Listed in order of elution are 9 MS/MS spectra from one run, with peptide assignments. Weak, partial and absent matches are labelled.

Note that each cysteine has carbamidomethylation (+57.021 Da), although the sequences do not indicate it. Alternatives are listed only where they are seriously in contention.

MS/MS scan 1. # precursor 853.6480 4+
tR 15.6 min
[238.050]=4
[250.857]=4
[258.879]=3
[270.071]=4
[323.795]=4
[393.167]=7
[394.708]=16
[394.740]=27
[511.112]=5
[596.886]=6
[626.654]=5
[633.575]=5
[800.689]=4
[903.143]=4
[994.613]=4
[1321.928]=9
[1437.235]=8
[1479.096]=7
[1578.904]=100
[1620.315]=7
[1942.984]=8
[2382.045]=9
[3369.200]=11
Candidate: not identified

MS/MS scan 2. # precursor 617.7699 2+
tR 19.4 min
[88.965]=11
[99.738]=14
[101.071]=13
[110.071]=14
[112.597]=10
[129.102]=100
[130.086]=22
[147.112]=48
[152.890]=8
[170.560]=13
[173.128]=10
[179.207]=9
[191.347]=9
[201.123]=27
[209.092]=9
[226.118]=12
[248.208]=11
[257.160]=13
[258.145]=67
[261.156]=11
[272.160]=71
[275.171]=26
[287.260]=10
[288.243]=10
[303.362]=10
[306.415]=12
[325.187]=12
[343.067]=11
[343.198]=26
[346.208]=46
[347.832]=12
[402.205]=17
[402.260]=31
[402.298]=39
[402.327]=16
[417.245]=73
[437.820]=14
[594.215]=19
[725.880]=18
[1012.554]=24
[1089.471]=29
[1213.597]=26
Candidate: no peptide assigned

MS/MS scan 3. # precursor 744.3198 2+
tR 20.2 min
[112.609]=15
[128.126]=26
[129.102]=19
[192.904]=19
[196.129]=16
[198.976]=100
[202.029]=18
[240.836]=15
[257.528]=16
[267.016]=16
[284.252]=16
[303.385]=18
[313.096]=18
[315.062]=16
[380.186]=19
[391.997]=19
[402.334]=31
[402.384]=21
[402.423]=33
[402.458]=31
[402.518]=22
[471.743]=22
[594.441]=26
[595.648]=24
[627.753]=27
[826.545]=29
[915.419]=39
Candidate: unknown

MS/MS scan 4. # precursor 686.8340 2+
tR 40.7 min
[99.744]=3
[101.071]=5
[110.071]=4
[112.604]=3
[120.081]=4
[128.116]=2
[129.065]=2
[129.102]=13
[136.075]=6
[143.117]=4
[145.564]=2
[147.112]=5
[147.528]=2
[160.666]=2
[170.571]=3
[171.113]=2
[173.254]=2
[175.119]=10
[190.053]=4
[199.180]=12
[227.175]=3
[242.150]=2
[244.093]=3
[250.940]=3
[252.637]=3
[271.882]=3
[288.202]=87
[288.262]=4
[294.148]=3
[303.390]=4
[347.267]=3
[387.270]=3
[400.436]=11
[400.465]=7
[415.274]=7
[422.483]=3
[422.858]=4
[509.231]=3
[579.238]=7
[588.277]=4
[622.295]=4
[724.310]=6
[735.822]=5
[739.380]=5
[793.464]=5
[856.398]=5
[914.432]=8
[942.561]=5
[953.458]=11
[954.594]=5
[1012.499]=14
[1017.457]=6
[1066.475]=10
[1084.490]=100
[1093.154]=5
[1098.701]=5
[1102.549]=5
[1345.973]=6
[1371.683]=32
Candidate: no peptide assigned

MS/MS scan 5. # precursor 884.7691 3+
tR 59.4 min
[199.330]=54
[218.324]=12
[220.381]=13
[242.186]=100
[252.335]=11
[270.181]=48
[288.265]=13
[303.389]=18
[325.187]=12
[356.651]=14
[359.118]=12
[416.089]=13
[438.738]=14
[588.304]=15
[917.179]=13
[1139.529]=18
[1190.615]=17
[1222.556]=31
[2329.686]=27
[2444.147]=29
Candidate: not identified

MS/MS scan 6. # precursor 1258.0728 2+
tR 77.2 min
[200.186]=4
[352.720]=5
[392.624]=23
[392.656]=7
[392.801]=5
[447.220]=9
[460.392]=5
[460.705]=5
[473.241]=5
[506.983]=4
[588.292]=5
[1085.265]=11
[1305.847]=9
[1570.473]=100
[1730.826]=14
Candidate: no confident match

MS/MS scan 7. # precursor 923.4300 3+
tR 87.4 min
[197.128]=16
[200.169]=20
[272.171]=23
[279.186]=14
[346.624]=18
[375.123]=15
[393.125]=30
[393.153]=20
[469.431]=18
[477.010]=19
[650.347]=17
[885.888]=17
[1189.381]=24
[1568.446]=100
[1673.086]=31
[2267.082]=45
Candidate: no confident match

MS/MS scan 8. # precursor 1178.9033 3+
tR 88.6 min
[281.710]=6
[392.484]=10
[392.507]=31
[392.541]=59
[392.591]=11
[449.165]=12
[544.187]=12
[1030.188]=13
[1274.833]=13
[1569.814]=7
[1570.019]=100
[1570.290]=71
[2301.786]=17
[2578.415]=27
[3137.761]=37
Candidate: unknown

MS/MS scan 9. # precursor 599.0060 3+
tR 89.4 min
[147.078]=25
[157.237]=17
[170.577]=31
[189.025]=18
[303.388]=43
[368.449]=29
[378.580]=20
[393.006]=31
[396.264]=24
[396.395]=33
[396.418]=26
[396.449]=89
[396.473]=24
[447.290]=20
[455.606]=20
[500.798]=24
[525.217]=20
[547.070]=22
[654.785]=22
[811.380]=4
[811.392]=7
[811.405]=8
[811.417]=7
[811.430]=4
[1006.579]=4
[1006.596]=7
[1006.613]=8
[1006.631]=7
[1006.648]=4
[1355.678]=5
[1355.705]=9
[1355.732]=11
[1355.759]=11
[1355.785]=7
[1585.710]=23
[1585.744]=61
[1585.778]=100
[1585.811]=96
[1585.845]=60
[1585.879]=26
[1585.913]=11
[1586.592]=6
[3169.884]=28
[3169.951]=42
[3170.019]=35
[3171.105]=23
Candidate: none found

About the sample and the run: Biological source: Schistosoma mansoni. Recorded for this sample: material: esophageal fragment of adult worm; time: adult, 45 days after mouse infection. Protein digestion was performed with trypsin. Mass spectrometer: Q Exactive HF.